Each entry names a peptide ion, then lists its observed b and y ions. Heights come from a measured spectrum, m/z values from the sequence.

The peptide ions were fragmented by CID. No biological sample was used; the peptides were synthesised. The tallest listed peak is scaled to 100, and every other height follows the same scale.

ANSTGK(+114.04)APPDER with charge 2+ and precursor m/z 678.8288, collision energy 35
304.162/20.00 "y(2)"
374.167/2.00 "b(4)"
419.188/5.00 "y(3)"
492.249/7.00 "y(8)^2"
516.241/5.00 "y(4)"
527.252/1.00 "b(10)^2"
542.773/3.00 "y(9)^2"
586.289/11.00 "y(10)^2"
591.773/2.00 "b(11)^2"
613.294/100.00 "y(5)"
643.310/15.00 "y(11)^2"
673.326/2.00 "b(6)"
684.331/6.00 "y(6)"
744.363/42.99 "b(7)"
841.416/2.00 "b(8)"
926.469/7.00 "y(7)"
983.490/6.00 "y(8)"
1053.496/7.00 "b(10)"
1171.570/1.00 "y(10)"
1182.539/4.00 "b(11)"

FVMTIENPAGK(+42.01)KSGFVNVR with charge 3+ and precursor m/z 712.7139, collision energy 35
247.144/8.00 "b(2)"
378.185/3.00 "b(3)"
453.761/5.00 "y(8)^2"
479.232/4.00 "b(4)"
487.299/1.00 "y(4)"
567.325/3.00 "y(10)^2"
592.316/9.00 "b(5)"
602.844/2.00 "y(11)^2"
634.367/1.00 "y(5)"
651.370/11.00 "y(12)^2"
679.860/1.00 "b(12)^2"
691.389/4.00 "y(6)"
751.887/1.00 "b(14)^2"
772.913/91.99 "y(14)^2"
778.421/5.00 "y(7)"
825.421/1.00 "b(15)^2"
829.455/28.00 "y(15)^2"
835.402/1.00 "b(7)"
879.979/47.00 "y(16)^2"
945.499/100.00 "y(17)^2"
995.033/4.00 "y(18)^2"
1230.619/1.00 "b(11)"

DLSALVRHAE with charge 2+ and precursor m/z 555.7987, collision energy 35
219.098/9.52 "y(2)"
229.118/19.04 "b(2)"
316.150/9.52 "b(3)"
356.156/14.28 "y(3)"
362.709/14.28 "y(6)^2"
378.224/4.76 "b(7)^2"
387.187/4.76 "b(4)"
398.227/28.56 "y(7)^2"
441.743/71.44 "y(8)^2"
446.754/57.13 "b(8)^2"
482.272/100.00 "b(9)^2"
498.285/80.96 "y(9)^2"
500.271/4.76 "b(5)"
512.258/76.17 "y(4)"
611.326/57.13 "y(5)"
724.410/33.33 "y(6)"
755.441/38.09 "b(7)"
795.447/28.56 "y(7)"
882.479/38.09 "y(8)"
892.500/19.04 "b(8)"
963.537/19.04 "b(9)"

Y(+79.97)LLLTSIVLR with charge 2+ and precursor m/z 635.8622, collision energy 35
288.203/21.00 "y(2)"
344.721/2.00 "y(6)^2"
357.121/32.01 "b(2)"
387.271/29.00 "y(3)"
457.805/3.00 "y(8)^2"
470.205/58.98 "b(3)"
500.355/42.99 "y(4)"
514.347/6.00 "y(9)^2"
583.289/47.00 "b(4)"
587.388/58.98 "y(5)"
684.337/23.00 "b(5)"
688.435/100.00 "y(6)"
771.369/5.00 "b(6)"
801.519/68.02 "y(7)"
884.453/14.00 "b(7)"
914.603/38.99 "y(8)"
983.521/17.00 "b(8)"
1027.687/5.00 "y(9)"
1096.605/16.00 "b(9)"